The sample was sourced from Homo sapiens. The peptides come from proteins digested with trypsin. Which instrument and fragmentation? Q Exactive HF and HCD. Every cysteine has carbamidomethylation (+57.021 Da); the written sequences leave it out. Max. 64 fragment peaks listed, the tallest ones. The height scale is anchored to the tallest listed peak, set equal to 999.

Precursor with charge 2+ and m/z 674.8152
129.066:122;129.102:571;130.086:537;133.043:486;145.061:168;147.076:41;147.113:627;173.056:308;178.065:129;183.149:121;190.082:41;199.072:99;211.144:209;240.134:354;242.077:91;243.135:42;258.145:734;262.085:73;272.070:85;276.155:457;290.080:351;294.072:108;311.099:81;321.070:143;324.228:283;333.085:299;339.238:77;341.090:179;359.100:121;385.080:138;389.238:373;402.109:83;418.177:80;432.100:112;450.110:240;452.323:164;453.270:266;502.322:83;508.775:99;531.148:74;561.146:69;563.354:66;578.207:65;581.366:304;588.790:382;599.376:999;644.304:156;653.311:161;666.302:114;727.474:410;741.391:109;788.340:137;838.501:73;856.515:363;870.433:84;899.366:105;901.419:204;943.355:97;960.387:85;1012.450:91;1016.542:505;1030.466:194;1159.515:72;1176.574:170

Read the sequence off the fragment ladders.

The neutral mass is 1347.616 Da for the 2+ precursor at m/z 674.8152.

Reading the y ions from the C-terminus, with water plus a proton (19.018) as the start:
y1 147.113: +128.095 = K
y2 276.155: +129.042 = E
y3 389.238: +113.083 = L/I
y4 502.322: +113.084 = L/I
y5 599.376: +97.054 = P
y6 727.474: +128.098 = K
y7 856.515: +129.041 = E
y8 1016.542: +160.027 = C(+57.02)
y9 1176.574: +160.032 = C(+57.02)
Last y ion to MH+: 172.05 = a gap consistent with D + G

b-ion ladder, read starting at the N-terminus, from a single proton (1.007):
b? 173.056: +172.049 = a gap consistent with D + G
b? 333.085: +160.029 = C(+57.02)
b? 960.387: +627.302 = an unresolved gap
From the end of the b ladder to the whole peptide (MH+, less water): 370.23 = an unresolved gap

What the steps support is {172.049}CCEKPLLEK; they leave the rest open. Any L could be I.

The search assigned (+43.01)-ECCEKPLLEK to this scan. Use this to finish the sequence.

(+43.01)-E accounts for the 172.049 gap (calc. 172.048).
Its calculated mass is 1347.616 Da, and the precursor gives 1347.616.

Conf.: high
Peaks accounted for: 129.102 -> y1-H2O, 130.086 -> y1-NH3, 133.043 -> imm(C(cam)), 145.061 -> a1, 147.113 -> y1, 173.056 -> b1, 183.149 -> internal PL-CO, 211.144 -> internal PL, 243.135 -> internal LE, 258.145 -> y2-H2O, 262.085 -> internal CE-CO, 272.070 -> internal CE-H2O, 276.155 -> y2, 290.080 -> internal CE, 321.070 -> internal CC, 324.228 -> internal PLL, 333.085 -> b2, 339.238 -> internal KPL, 389.238 -> y3, 418.177 -> internal CEK, 432.100 -> internal CCE-H2O, 450.110 -> internal CCE, 452.323 -> internal KPLL, 453.270 -> internal PLLE, 502.322 -> y4, 508.775 -> y8^2, 578.207 -> internal CCEK, 581.366 -> y5-H2O, 588.790 -> y9^2, 599.376 -> y5, 666.302 -> precursor-NH3^2, 727.474 -> y6, 838.501 -> y7-H2O, 856.515 -> y7, 943.355 -> b7-NH3, 960.387 -> b7, 1016.542 -> y8, 1176.574 -> y9